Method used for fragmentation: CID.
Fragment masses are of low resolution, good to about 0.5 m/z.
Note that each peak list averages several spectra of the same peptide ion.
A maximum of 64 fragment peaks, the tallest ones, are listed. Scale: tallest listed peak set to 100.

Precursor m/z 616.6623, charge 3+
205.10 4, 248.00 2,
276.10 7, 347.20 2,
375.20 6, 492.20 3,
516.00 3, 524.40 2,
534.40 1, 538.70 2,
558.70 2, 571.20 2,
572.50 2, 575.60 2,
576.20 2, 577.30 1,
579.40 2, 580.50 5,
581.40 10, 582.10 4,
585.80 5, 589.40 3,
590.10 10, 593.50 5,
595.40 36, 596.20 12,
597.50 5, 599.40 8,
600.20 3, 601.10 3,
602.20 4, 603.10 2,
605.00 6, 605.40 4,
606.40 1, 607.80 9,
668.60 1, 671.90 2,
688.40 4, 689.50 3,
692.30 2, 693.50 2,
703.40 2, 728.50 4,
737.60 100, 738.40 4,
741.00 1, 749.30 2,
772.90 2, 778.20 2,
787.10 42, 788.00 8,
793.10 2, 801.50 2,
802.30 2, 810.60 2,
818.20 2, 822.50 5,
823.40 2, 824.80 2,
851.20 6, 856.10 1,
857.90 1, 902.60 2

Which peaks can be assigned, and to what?
688.40 → y6
737.60 → y13 2+
787.10 → y14 2+
822.50 → y15 2+
205.10 → b2
276.10 → b3
375.20 → b4

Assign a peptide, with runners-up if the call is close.
M[+15.9949]GAVPPYTITLSHIFGK
Certainty: very strong
Other possibilities: none close

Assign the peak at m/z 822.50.
You are looking at y15 2+ at m/z 822.50, which corresponds to the last 15 residues (AVPPYTITLSHIFGK), charge 2+.

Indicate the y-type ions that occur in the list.
y6, y13, y14 and y15.

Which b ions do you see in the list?
b2, b3 and b4.

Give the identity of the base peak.
At m/z 737.60: y13 2+, corresponding to the last 13 residues (PPYTITLSHIFGK), charge 2+.